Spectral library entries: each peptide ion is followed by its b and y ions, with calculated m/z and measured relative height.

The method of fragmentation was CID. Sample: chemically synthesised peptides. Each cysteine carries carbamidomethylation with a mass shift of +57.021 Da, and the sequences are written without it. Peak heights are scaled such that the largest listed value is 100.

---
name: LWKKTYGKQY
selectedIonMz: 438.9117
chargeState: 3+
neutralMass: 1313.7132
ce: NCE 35
mz_values: [182.0812, 278.6839, 300.1707, 310.1397, 329.6634, 380.1872, 410.7394, 428.2656, 444.2347, 495.2562, 503.2976, 508.2822, 556.3606, 601.3218, 657.4083, 658.3195, 759.3672, 887.4622]
intensity_values: [30, 13, 26, 7, 13, 4, 6, 7, 6, 24, 39, 100, 19, 80, 2, 15, 7, 7]
label: ["y_1", "b_4++", "b_2", "y_2", "y_5++", "y_6++", "b_6++", "b_3", "y_7++", "y_4", "b_8++", "y_8++", "b_4", "y_9++", "b_5", "y_5", "y_6", "y_7"]

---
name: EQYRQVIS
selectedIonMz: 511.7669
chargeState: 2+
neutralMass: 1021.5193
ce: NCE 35
mz_values: [219.1339, 258.1085, 402.7036, 446.2609, 459.2456, 602.3621, 705.3315, 765.4254, 804.3999, 917.4839]
intensity_values: [14, 2, 23, 2, 100, 2, 2, 5, 21, 2]
label: ["y_2", "b_2", "b_6++", "y_4", "b_7++", "y_5", "b_5", "y_6", "b_6", "b_7"]

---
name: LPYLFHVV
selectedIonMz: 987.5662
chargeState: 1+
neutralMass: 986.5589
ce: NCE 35
mz_values: [354.2136, 374.2074, 501.2820, 614.3661, 634.3599, 771.4188, 777.4294, 870.4872, 874.4822]
intensity_values: [4, 2, 3, 9, 4, 32, 5, 100, 2]
label: ["y_3", "b_3", "y_4", "y_5", "b_5", "b_6", "y_6", "b_7", "y_7"]

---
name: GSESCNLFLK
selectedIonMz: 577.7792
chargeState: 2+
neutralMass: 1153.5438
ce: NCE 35
mz_values: [260.1969, 274.1034, 361.1354, 397.7151, 407.2653, 441.2311, 505.7524, 520.3494, 521.1660, 549.2684, 634.3923, 635.2090, 748.2930, 794.4229, 881.4550, 895.3615, 1008.4455, 1010.4976]
intensity_values: [27, 5, 9, 1, 72, 2, 42, 16, 12, 12, 30, 11, 21, 44, 100, 20, 47, 14]
label: ["y_2", "b_3", "b_4", "y_6++", "y_3", "y_7++", "y_8++", "y_4", "b_5", "y_9++", "y_5", "b_6", "b_7", "y_6", "y_7", "b_8", "b_9", "y_8"]

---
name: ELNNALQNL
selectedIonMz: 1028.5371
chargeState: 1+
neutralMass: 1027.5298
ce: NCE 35
mz_values: [357.1768, 374.2034, 471.2198, 487.2875, 542.2569, 558.3246, 655.3409, 672.3675, 783.3995, 786.4105, 897.4424, 899.4945]
intensity_values: [8, 16, 5, 22, 54, 11, 86, 24, 100, 30, 89, 5]
label: ["b_3", "y_3", "b_4", "y_4", "b_5", "y_5", "b_6", "y_6", "b_7", "y_7", "b_8", "y_8"]

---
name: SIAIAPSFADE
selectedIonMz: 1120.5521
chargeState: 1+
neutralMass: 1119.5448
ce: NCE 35
mz_values: [385.2445, 456.2816, 481.1929, 640.3665, 665.2777, 736.3148, 787.4349, 849.3989, 858.4720, 920.4360, 973.4989]
intensity_values: [2, 2, 1, 2, 100, 44, 10, 11, 11, 13, 27]
label: ["b_4", "b_5", "y_4", "b_7", "y_6", "y_7", "b_8", "y_8", "b_9", "y_9", "b_10"]

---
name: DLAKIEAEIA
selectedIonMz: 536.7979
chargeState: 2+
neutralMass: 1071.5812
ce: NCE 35
mz_values: [203.1390, 229.1183, 300.1554, 332.1816, 371.2107, 387.2238, 403.2187, 422.7424, 428.2504, 435.7320, 492.2740, 645.3454, 670.3770, 741.4141, 773.4404, 844.4775, 870.4567, 983.5408]
intensity_values: [9, 9, 4, 2, 8, 1, 8, 10, 8, 17, 100, 3, 13, 8, 7, 9, 80, 3]
label: ["y_2", "b_2", "b_3", "y_3", "b_7++", "y_7++", "y_4", "y_8++", "b_4", "b_8++", "b_9++", "y_6", "b_6", "b_7", "y_7", "y_8", "b_8", "b_9"]

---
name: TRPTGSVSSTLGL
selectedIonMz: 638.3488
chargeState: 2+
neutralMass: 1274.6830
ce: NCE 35
mz_values: [189.1234, 258.1561, 300.6586, 302.2074, 350.1928, 393.7089, 403.2551, 437.2249, 456.2565, 487.7487, 490.2871, 513.2780, 544.2908, 572.8015, 577.3192, 587.8250, 600.3100, 676.3876, 699.3784, 763.4196, 786.4105, 820.4411, 873.4424, 974.4902, 1018.5415, 1087.5742, 1144.5957]
intensity_values: [2, 6, 2, 6, 1, 2, 3, 1, 5, 20, 10, 7, 41, 100, 9, 3, 6, 3, 15, 2, 9, 2, 9, 18, 15, 7, 2]
label: ["y_2", "b_2", "b_6++", "y_3", "b_7++", "b_8++", "y_4", "b_9++", "b_4", "b_10++", "y_5", "b_5", "b_11++", "b_12++", "y_6", "y_12++", "b_6", "y_7", "b_7", "y_8", "b_8", "y_9", "b_9", "b_10", "y_11", "b_11", "b_12"]

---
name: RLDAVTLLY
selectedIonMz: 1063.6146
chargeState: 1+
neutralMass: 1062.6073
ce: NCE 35
mz_values: [385.2194, 456.2565, 555.3250, 656.3726, 769.4567, 882.5407]
intensity_values: [96, 13, 12, 16, 55, 100]
label: ["b_3", "b_4", "b_5", "b_6", "b_7", "b_8"]

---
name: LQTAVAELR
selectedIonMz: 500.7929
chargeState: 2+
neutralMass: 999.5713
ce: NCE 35
mz_values: [175.1190, 242.1499, 288.2030, 343.1976, 414.2347, 417.2456, 444.2509, 488.2827, 513.3031, 584.3402, 587.3511, 658.3882, 713.3828, 759.4359, 826.4669]
intensity_values: [2, 37, 9, 10, 5, 7, 3, 23, 5, 3, 18, 20, 3, 100, 2]
label: ["y_1", "b_2", "y_2", "b_3", "b_4", "y_3", "y_8++", "y_4", "b_5", "b_6", "y_5", "y_6", "b_7", "y_7", "b_8"]

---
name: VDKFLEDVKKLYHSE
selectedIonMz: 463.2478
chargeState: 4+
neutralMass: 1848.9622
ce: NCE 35
mz_values: [215.1026, 235.0925, 324.6530, 335.1906, 366.7000, 373.5329, 388.7005, 401.5642, 424.2134, 439.2589, 452.7480, 454.2418, 490.2660, 493.6133, 502.2822, 503.2646, 535.2147, 539.2996, 545.9629, 559.7957, 584.3052, 601.8426, 603.3501, 624.3170, 648.2988, 680.8590, 732.3926, 754.3932, 776.3937, 847.4196]
intensity_values: [2, 2, 2, 17, 2, 7, 2, 2, 5, 2, 2, 3, 1, 3, 18, 7, 4, 9, 29, 8, 100, 2, 2, 5, 2, 5, 2, 13, 2, 4]
label: ["b_2", "y_2", "y_5++", "y_8+++", "b_6++", "y_9+++", "y_6++", "b_10+++", "b_7++", "b_11+++", "y_7++", "y_11+++", "b_4", "b_12+++", "y_8++", "y_12+++", "y_4", "b_13+++", "y_13+++", "y_9++", "y_14+++", "b_10++", "b_5", "y_10++", "y_5", "y_11++", "b_6", "y_12++", "y_6", "b_7"]

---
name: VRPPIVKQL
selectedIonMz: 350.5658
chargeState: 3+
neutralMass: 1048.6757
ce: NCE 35
mz_values: [128.5920, 132.1019, 225.6448, 244.1656, 256.1768, 260.1605, 282.1868, 331.7210, 353.2296, 388.2554, 395.7685, 397.7604, 450.2823, 459.7978, 475.8109, 487.3239, 563.3664, 600.4079, 790.5298]
intensity_values: [1, 2, 47, 14, 4, 3, 41, 14, 1, 20, 2, 10, 8, 27, 4, 100, 16, 2, 2]
label: ["b_2++", "y_1", "b_4++", "y_4++", "b_2", "y_2", "b_5++", "b_6++", "b_3", "y_3", "b_7++", "y_7++", "b_4", "b_8++", "y_8++", "y_4", "b_5", "y_5", "b_7"]

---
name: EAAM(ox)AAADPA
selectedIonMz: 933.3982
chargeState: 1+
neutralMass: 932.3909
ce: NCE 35
mz_values: [419.1595, 444.2089, 490.1966, 561.2337, 632.2708, 662.2814, 747.2978, 844.3505]
intensity_values: [3, 1, 5, 8, 14, 1, 100, 3]
label: ["b_4", "y_5", "b_5", "b_6", "b_7", "y_7", "b_8", "b_9"]

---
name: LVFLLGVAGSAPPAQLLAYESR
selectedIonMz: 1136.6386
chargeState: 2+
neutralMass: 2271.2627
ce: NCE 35
mz_values: [554.2569, 625.2940, 643.4178, 738.3781, 742.4861, 813.5233, 851.4622, 870.5447, 957.5768, 1028.6139, 1030.5624, 1244.6633, 1315.7004, 1402.7325, 1459.7540, 1530.7911, 1686.8810]
intensity_values: [2, 2, 1, 1, 4, 7, 1, 7, 4, 11, 1, 100, 10, 4, 10, 6, 1]
label: ["y_4", "y_5", "b_6", "y_6", "b_7", "b_8", "y_7", "b_9", "b_10", "b_11", "y_20++", "y_11", "y_12", "y_13", "y_14", "y_15", "y_17"]